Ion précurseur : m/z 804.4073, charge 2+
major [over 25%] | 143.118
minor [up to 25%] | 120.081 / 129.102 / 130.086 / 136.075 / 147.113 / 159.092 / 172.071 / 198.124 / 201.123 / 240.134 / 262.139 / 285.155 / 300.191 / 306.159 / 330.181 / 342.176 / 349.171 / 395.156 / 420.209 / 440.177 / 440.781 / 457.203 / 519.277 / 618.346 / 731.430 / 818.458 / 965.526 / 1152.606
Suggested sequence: [+57.0215]-LNGDWFSIVVASDK
Reliability: 70%
Neutral mass: 1606.800 Da
Fragment matches: 120.081 imm F | 129.102 y1-H2O | 130.086 y1-NH3 | 143.118 a1 | 147.113 y1 | 159.092 imm W | 172.071 int(NG) | 201.123 int(SI) | 262.139 y2 | 285.155 b2 | 300.191 int(SIV) | 342.176 b3 | 349.171 y3 | 420.209 y4 | 440.177 b4-NH3 | 457.203 b4 | 519.277 y5 | 618.346 y6 | 731.430 y7 | 818.458 y8 | 965.526 y9

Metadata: Organism(s): Rattus norvegicus. Recorded for this sample: method: nanoLC-MS/MS, data-dependent acquisition, label-free. The peptides come from proteins digested with trypsin.